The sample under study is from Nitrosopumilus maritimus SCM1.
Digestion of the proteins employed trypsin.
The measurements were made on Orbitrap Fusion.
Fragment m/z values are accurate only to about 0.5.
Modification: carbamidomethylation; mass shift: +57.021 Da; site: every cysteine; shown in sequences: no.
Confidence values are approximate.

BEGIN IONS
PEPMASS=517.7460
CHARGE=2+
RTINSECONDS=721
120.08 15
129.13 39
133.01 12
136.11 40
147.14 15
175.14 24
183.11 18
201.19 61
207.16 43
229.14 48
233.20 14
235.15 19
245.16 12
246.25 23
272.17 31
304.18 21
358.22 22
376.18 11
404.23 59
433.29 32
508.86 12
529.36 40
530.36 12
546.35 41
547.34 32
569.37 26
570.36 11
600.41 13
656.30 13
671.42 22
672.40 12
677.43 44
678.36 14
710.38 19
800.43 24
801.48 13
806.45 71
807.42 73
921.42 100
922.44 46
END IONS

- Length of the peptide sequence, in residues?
  8 amino acid residues.

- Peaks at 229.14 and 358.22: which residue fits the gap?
  A gap of 129.08 fits glutamate (E), residue mass 129.04.

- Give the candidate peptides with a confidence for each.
  IDEMIEER
ID confidence: 99%

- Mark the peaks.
  175.14 y_1, 201.19 a_2, 229.14 b_2, 304.18 y_2, 358.22 b_3, 433.29 y_3, 508.86 p-H2O^2, 546.35 y_4, 677.43 y_5, 678.36 y_5 isotope, 806.45 y_6, 921.42 y_7, 922.44 y_7 isotope